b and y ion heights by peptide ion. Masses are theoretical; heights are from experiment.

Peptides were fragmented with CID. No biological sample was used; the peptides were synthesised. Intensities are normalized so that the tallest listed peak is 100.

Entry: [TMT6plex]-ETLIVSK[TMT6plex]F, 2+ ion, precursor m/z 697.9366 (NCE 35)
359.213/33 = b1
460.260/32 = b2
523.344/33 = y2
573.345/56 = b3
610.376/68 = y3
615.397/100 = b7^2+
686.429/55 = b4
709.445/60 = y4
785.497/44 = b5
822.529/54 = y5
872.529/15 = b6
935.613/24 = y6
1036.660/41 = y7

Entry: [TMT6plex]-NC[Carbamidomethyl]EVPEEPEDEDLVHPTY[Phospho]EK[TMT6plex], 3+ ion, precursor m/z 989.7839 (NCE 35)
344.213/2 = b1
376.276/11 = y1
473.728/11 = y5^2+
504.244/3 = b2
505.318/4 = y2
542.257/16 = y6^2+
591.792/3 = y7^2+
633.286/20 = b3
648.334/8 = y8^2+
705.847/5 = y9^2+
732.355/55 = b4
748.348/6 = y3
770.368/6 = y10^2+
827.882/9 = y11^2+
829.408/7 = b5
849.396/15 = y4
892.403/6 = y12^2+
940.929/77 = y13^2+
946.448/89 = y5
958.450/100 = b6
1005.451/3 = y14^2+
1011.452/23 = b15^2+
1059.978/4 = b16^2+
1069.972/12 = y15^2+
1083.507/16 = y6
1087.493/39 = b7
1110.502/2 = b17^2+
1118.498/19 = y16^2+
1168.033/4 = y17^2+
1182.576/6 = y7
1184.546/2 = b8
1232.554/3 = y18^2+
1295.660/1 = y8
1296.538/6 = b19^2+
1312.569/4 = y19^2+
1313.588/5 = b9
1410.687/3 = y9
1428.615/9 = b10
1539.729/1 = y10
1557.658/3 = b11
1672.685/8 = b12
1785.769/4 = b13
1884.837/18 = b14

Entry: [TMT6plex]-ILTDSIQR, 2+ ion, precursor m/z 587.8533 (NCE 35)
175.119/3 = y1
343.254/14 = b1
456.338/8 = b2
503.294/100 = y4
557.386/5 = b3
618.321/3 = y5
672.413/92 = b4
719.368/9 = y6
759.445/11 = b5
832.452/25 = y7
872.529/10 = b6
1000.588/14 = b7

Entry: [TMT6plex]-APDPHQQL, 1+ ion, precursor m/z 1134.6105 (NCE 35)
388.219/2 = y3
513.287/100 = b3
525.278/3 = y4
610.340/1 = b4
622.331/88 = y5
747.399/13 = b5
834.410/35 = y7
875.457/20 = b6
1003.516/29 = b7

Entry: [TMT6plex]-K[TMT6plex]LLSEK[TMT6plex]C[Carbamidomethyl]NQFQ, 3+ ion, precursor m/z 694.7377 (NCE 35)
294.145/20 = y2
350.760/15 = b2^2+
407.302/28 = b3^2+
450.818/8 = b4^2+
515.339/25 = b5^2+
527.271/3 = y6^2+
587.428/97 = b1
591.792/15 = y7^2+
700.512/3 = b2
773.983/12 = b7^2+
813.596/8 = b3
831.005/45 = b8^2+
895.034/100 = b9^2+
900.628/5 = b4
968.568/40 = b10^2+
1029.671/5 = b5
1053.535/8 = y6
1182.578/5 = y7
1269.609/10 = y8

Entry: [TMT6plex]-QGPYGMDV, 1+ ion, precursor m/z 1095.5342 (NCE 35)
358.229/9 = b1
415.250/6 = b2
675.366/12 = b4
681.291/3 = y6
732.388/16 = b5
738.313/10 = y7
863.428/25 = b6
978.455/100 = b7

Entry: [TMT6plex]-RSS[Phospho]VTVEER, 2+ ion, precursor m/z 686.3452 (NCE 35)
266.640/2 = y4^2+
304.162/83 = y2
317.164/5 = y5^2+
366.698/9 = y6^2+
370.189/7 = b4^2+
386.271/31 = b1
420.713/4 = b5^2+
433.204/23 = y3
450.197/7 = y7^2+
470.247/40 = b6^2+
473.303/21 = b2
532.273/26 = y4
534.768/7 = b7^2+
599.289/15 = b8^2+
633.320/100 = y5
640.302/47 = b3
732.389/29 = y6
739.370/6 = b4
840.418/4 = b5
899.387/11 = y7
939.486/6 = b6
986.419/6 = y8
1068.529/59 = b7
1197.571/26 = b8

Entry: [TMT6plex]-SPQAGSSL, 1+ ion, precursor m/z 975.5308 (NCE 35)
317.202/8 = b1
434.225/6 = y5
542.314/33 = b3
562.283/1 = y6
613.351/30 = b4
659.336/100 = y7
670.372/22 = b5
757.404/38 = b6
844.436/47 = b7

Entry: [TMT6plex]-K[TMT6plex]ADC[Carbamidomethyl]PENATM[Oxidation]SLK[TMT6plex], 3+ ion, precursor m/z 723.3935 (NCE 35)
376.276/38 = y1
387.250/100 = b3^2+
467.265/15 = b4^2+
489.360/23 = y2
505.281/8 = y7^2+
576.392/46 = y3
580.313/31 = b6^2+
618.329/23 = y9^2+
672.853/85 = b8^2+
773.492/15 = b3
796.894/23 = b10^2+
824.475/15 = y5
840.410/8 = b11^2+
895.512/23 = y6
896.952/15 = b12^2+
1395.681/15 = y10

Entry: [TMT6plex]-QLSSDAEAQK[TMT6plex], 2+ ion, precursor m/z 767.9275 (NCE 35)
358.229/30 = b1
376.276/23 = y1
471.313/22 = b2
489.259/3 = y7^2+
504.334/15 = y2
558.345/29 = b3
575.371/72 = y3
589.317/1 = y9^2+
645.377/19 = b4
704.414/31 = y4
760.404/100 = b5
775.451/72 = y5
831.441/8 = b6
890.478/23 = y6
960.484/28 = b7
977.510/27 = y7
1031.521/11 = b8
1064.542/44 = y8
1159.579/22 = b9
1177.626/43 = y9

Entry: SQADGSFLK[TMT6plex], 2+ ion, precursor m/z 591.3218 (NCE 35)
216.098/17 = b2
287.135/12 = b3
376.276/100 = y1
390.744/1 = y5^2+
402.162/13 = b4
448.258/1 = y6^2+
459.183/8 = b5
483.777/16 = y7^2+
489.360/85 = y2
546.215/22 = b6
636.428/58 = y3
693.284/26 = b7
723.460/18 = y4
780.482/30 = y5
806.368/34 = b8
895.509/29 = y6
966.546/35 = y7

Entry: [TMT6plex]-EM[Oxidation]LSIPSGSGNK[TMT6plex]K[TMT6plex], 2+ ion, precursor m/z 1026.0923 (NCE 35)
359.213/4 = b1
376.276/3 = y1
506.248/2 = b2
616.872/5 = y8^2+
619.332/5 = b3
673.414/3 = y9^2+
706.364/15 = b4
716.930/1 = y10^2+
733.534/3 = y2
773.472/4 = y11^2+
819.448/35 = b5
838.458/3 = b12^2+
847.577/6 = y3
904.598/4 = y4
916.501/6 = b6
991.630/3 = y5
1003.533/3 = b7
1048.651/5 = y6
1060.555/1 = b8
1135.684/2 = y7
1232.736/100 = y8
1318.651/1 = b11
1345.820/7 = y9
1432.852/9 = y10
1545.937/3 = y11
1675.909/2 = b12
1692.972/1 = y12

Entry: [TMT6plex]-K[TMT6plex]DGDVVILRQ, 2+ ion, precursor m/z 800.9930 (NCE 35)
303.178/1 = y2
416.262/3 = y3
487.290/6 = b5^2+
529.346/3 = y4
536.824/15 = b6^2+
587.428/10 = b1
593.366/15 = b7^2+
628.414/4 = y5
649.908/8 = b8^2+
702.455/44 = b2
727.482/100 = y6
727.958/38 = b9^2+
759.477/5 = b3
874.503/55 = b4
899.531/41 = y8
973.572/5 = b5
1014.558/8 = y9
1072.640/6 = b6
1185.724/6 = b7
1298.808/3 = b8

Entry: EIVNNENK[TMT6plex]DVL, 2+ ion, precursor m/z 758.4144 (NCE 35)
530.795/3 = y7^2+
585.819/1 = b8^2+
587.817/3 = y8^2+
637.351/4 = y9^2+
643.333/100 = b9^2+
692.867/88 = b10^2+
693.893/23 = y10^2+
699.331/1 = b6
1285.659/5 = b9